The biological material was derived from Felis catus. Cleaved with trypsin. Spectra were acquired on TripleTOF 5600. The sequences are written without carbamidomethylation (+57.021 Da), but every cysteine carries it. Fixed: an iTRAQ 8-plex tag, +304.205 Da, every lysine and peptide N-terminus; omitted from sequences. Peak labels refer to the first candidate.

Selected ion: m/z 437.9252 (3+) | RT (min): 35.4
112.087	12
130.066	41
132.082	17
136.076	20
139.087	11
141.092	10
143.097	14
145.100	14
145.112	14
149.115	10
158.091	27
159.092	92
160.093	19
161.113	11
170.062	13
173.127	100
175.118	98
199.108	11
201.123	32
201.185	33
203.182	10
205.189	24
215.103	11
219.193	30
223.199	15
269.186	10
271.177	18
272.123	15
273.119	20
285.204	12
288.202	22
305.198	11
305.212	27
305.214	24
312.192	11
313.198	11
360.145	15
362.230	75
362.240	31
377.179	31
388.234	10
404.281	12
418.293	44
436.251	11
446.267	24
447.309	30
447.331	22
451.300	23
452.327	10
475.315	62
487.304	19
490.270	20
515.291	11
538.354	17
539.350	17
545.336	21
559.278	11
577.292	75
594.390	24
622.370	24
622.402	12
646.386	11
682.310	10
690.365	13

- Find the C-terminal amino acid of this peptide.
  Arginine, i.e. R.

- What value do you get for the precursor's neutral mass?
  The neutral mass is 1310.754 Da, from (m/z − 1.00728) × 3.

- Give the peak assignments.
  175.118 [y1+] | 377.179 [y3+] | 490.270 [y4+] | 577.292 [y5+] | 690.365 [y6+] | 362.230 [b1+] | 475.315 [b2+] | 158.091 [y1-NH3+] | 273.119 [y2-NH3+] | 360.145 [y3-NH3+] | 559.278 [y5-H2O+] | 447.331 [a2+] | 594.390 [a3+] | 112.087 [immonium R-NH3] | 305.212 [cleaved tag]

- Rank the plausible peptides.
  GLFISISDR
Confidence: very likely, 90%

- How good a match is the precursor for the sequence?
  Taking 437.9240 as the calculated m/z, the error equals +2.8 ppm.

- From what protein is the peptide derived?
  Malic enzyme (ME2, A0ABI7XCF1), residues 132 to 140.

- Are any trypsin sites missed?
  There are none.